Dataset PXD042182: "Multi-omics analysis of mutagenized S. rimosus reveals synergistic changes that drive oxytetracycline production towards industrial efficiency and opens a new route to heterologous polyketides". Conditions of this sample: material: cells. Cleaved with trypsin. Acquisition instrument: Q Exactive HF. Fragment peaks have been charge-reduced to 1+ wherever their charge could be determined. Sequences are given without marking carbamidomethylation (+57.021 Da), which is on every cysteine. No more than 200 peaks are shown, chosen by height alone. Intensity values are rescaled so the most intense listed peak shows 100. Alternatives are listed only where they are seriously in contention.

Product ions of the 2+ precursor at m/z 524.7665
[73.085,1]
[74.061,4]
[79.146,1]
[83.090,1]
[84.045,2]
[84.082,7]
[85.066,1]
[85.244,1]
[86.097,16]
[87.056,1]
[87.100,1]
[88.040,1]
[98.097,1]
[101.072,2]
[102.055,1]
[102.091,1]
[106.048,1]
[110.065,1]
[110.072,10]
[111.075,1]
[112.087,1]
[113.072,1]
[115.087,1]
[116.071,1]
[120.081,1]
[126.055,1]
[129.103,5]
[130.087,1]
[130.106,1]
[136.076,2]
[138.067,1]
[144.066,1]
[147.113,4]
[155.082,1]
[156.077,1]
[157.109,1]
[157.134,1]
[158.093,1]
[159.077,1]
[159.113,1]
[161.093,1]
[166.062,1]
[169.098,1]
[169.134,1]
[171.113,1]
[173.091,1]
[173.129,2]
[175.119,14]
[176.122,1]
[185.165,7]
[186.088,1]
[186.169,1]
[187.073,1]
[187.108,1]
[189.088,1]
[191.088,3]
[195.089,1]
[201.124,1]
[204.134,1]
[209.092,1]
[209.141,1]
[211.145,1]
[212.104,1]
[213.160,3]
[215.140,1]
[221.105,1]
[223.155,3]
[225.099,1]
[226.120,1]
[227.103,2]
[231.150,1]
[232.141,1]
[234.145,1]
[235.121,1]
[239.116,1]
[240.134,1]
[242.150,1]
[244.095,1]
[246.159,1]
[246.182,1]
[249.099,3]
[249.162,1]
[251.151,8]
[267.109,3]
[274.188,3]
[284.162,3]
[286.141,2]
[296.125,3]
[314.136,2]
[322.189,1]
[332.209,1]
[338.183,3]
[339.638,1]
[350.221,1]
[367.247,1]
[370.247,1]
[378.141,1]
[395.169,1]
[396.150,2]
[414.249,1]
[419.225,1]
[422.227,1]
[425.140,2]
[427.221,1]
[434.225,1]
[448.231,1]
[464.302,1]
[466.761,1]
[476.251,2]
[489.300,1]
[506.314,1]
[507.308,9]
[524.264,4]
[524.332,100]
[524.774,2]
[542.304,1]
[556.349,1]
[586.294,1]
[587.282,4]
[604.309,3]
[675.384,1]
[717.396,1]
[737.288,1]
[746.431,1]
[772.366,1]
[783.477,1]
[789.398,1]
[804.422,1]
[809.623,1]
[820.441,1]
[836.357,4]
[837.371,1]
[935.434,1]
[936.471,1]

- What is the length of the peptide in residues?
  10 amino acid residues.

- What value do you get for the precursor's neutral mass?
  Applying (m/z − 1.00728) × 2 yields 1047.518 Da.

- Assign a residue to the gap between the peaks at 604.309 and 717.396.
  Gap 113.087: leucine or isoleucine (L/I), residue mass 113.084.

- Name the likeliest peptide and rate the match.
  [Acetyl]-TTSIQGNASK [firm]

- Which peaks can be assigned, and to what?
  y(1) +K 147.113, y(2) +S 234.145, y(4) +NA 419.225, y(5) +G 476.251, y(6) +Q 604.309, y(7) +I 717.396, y(8) +S 804.422, b(1) +[Acetyl]-T 144.066, y(1)-H2O 129.103, y(1)-NH3 130.087, y(6)-H2O 586.294, y(6)-NH3 587.282, b(2)-H2O 227.103, b(3)-H2O 314.136, b(4)-H2O 427.221, a(1) 116.071, Imm-T 74.061, Imm-Q-NH3 84.045, Imm-K-NH3 84.082, Imm-L/I 86.097, Imm-N 87.056, Imm-Q 101.072, Imm-L/I isotope 87.100, y(1)-H2O isotope 130.106